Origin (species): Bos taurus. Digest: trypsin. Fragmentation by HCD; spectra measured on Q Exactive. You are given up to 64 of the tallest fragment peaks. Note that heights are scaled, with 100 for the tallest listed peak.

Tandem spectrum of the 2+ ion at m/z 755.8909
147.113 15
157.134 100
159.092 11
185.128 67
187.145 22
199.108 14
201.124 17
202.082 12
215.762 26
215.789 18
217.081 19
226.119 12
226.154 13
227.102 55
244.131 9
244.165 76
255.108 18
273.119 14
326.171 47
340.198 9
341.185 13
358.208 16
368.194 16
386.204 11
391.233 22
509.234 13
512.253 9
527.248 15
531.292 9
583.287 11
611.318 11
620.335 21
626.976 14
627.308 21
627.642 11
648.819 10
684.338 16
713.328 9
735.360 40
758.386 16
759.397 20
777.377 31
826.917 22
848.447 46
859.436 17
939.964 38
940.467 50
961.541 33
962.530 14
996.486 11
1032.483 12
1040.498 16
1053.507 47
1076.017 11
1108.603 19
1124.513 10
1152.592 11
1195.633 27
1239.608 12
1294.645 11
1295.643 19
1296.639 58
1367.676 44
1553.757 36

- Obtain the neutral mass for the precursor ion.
  Evaluating 2 × (m/z − 1.00728) gives 1509.767 Da.

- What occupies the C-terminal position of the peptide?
  It is arginine (R).

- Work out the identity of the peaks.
  620.335 y6
735.360 y7 +D
848.447 y8 +L
961.541 y9 +L
1108.603 y10 +F
1195.633 y11 +S
217.081 b2 +TD
358.208 y3-NH3
531.292 y5-H2O

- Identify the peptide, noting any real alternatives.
  * TDVSFLLDASSLSR (99%)
Probable second peptide in the scan: LAGGSPEVWAGSVGHTFGYFPK [z=3] - y1 147.113, b2 185.128, y2 244.165, b5 386.204, y3 391.233, y5 611.318, y6 758.386, y7 859.436, y11 1239.608, y12 1296.639, y13 1367.676, y14 1553.757